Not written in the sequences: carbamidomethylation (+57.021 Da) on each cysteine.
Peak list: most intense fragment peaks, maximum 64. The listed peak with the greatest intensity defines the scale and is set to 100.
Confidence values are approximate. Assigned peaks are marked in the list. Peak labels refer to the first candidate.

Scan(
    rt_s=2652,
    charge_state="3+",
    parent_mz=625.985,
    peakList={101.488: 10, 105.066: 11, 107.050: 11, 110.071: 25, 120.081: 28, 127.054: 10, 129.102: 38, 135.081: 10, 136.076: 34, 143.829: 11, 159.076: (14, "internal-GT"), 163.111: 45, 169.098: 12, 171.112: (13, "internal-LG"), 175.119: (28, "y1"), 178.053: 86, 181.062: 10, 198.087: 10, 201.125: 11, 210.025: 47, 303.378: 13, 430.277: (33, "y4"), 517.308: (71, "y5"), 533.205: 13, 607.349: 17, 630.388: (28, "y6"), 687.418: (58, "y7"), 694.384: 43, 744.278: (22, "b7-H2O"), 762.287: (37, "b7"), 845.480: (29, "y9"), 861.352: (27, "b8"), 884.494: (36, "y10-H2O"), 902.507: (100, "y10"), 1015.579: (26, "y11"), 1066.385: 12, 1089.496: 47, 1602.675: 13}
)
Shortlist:
1. SDDKDNSVLGGTGLSGVVR, high
Modified residues: none | Molecular formula: C76H130N24O31 | Monoisotopic mass: 1874.9334 Da | Matched intensity: 48% | Bond coverage: 9 of 18 | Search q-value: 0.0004 | Precursor neutral mass: 1874.933 Da | Stretches of unproven order: S1-S7, G11-T12, G16-V18

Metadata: Digested with trypsin. Note that the data were acquired on Q Exactive with HCD fragmentation.